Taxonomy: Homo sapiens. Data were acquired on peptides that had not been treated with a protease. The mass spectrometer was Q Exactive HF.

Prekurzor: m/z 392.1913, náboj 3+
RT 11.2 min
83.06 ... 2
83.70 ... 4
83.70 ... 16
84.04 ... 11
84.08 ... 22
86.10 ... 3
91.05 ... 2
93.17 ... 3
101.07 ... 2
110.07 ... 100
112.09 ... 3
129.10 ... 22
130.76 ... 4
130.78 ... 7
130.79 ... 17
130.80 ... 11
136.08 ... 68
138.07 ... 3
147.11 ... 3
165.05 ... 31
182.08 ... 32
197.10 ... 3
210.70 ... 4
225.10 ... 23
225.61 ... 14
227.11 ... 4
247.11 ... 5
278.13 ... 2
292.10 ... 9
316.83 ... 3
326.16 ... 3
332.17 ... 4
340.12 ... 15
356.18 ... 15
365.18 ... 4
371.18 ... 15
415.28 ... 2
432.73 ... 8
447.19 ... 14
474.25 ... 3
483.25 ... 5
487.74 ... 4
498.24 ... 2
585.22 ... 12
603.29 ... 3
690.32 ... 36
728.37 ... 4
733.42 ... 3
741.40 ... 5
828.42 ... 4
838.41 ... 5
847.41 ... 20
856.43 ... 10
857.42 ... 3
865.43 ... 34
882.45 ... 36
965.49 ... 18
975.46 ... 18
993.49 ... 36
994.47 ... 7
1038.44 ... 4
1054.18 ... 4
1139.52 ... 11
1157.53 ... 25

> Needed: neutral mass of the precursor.
Neutral mass: 1173.552 Da; formula: (m/z − 1.00728) × 3.

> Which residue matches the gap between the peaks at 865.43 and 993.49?
Between the peaks lies a gap of 128.06, matching glutamine (Q), for which the residue mass is 128.06.

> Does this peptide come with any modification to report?
No, none.

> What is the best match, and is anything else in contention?
HSDKSRPGQY - 99%

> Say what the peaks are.
mz,ion
84.04,immonium Q-17
84.08,immonium K-17
101.07,immonium Q
110.07,immonium H
112.09,immonium R-17
136.08,immonium Y
182.08,y(1)
197.10,a(2)
225.10,b(2)
225.61,b(4)-18(2+)
278.13,b(5)(2+)
340.12,b(3)
356.18,b(6)(2+)
447.19,y(4)-17
603.29,y(5)-17
690.32,y(6)-17
847.41,b(8)-18
865.43,b(8)
965.49,a(9)
993.49,b(9)